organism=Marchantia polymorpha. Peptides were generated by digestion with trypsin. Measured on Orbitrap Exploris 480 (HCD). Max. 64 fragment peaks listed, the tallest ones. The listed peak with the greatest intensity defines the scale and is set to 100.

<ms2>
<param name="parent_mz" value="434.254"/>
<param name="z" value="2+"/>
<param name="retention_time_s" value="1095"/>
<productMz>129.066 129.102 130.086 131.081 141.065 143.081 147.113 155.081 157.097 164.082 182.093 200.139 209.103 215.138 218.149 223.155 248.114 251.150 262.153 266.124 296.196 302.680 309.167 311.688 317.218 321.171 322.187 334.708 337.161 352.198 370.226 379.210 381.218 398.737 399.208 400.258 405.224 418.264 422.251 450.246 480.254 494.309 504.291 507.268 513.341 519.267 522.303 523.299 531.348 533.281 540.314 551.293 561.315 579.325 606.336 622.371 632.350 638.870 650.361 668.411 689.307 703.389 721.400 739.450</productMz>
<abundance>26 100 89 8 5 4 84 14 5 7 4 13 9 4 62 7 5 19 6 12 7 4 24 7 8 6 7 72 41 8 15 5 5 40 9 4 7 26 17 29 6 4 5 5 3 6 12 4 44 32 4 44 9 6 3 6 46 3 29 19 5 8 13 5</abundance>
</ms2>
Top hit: AGAHLTVAK (confident)
Share of listed intensity explained: 86%
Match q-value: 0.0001
Source protein: t-SNARE coiled-coil homology domain-containing protein (Mp_6g00050, A0AAF6BLX3)
Residues: 264-272
Organism: Marchantia polymorpha
Order taken from the database: none
Fragment ions: 129.102 -> y1-H2O | 130.086 -> y1-NH3 | 147.113 -> y1 | 334.708 -> y6++ | 218.149 -> y2 | 632.350 -> b7-H2O | 551.293 -> b6 | 531.348 -> y5 | 337.161 -> b4 | 398.737 -> y8++ | 533.281 -> b6-H2O | 650.361 -> b7 | 450.246 -> b5 | 418.264 -> y4 | 129.066 -> b2 | 309.167 -> a4 | 668.411 -> y6 | 251.150 -> internal HL | 422.251 -> a5 | 370.226 -> y7++ | 721.400 -> b8 | 200.139 -> y2-H2O | 266.124 -> internal GAH | 209.103 -> internal AH | 352.198 -> b8-H2O++ | 317.218 -> y3 | 703.389 -> b8-H2O | 223.155 -> internal HL-CO | 322.187 -> internal AHL | 622.371 -> a7 | 739.450 -> y7 | 379.210 -> internal GAHL | 215.138 -> internal LT | 182.093 -> b3-H2O | 523.299 -> a6 | 400.258 -> y4-H2O | 513.341 -> y5-H2O